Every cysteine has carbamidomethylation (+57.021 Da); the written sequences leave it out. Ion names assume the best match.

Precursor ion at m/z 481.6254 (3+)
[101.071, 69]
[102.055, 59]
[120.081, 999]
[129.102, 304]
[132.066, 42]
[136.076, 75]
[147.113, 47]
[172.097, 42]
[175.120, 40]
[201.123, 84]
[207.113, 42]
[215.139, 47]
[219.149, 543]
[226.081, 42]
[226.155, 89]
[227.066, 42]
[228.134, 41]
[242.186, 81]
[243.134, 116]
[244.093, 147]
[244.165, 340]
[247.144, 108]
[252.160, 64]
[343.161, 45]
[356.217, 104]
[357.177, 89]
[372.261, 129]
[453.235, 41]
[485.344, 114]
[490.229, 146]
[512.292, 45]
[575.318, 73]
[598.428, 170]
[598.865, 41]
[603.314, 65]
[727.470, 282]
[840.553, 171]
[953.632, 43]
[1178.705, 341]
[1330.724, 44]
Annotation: imm. F 120.081, a2 219.149, y10-18 1178.705, y2 244.165, y1-18 129.102, y6 727.470, y7 840.553, y5 598.428, internal QD 244.093, b4 490.229, y3 372.261, internal IE 243.134, y4 485.344, b2 247.144, internal IIE 356.217, internal QDI 357.177, y2-18 226.155, internal LK 242.186, a5 575.318, imm. Q 101.071, b5 603.314, imm. E 102.055, y1 147.113, internal IE-28 215.139, internal VQD 343.161, y8 953.632, y10(2+) 598.865, internal VQ 228.134
Possible peptides:
1. FVQDIIELLKPK (0.99)
Mods: none
Intensity explained: 89%
Cleavages seen: 9 of 11

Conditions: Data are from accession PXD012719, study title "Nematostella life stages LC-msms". The material is from Nematostella vectensis. Eggs dejellied with cysteine; lysis in 8 M urea/ammonium bicarbonate, DTT/iodoacetamide, trypsin digestion, C18 StageTip desalting; nanoUHPLC 180-min gradient on 50 cm PepMap C18, Q Exactive Plus, data-dependent top-15 HCD. The protease used was trypsin. Note that fragments of known charge are reported as if singly charged.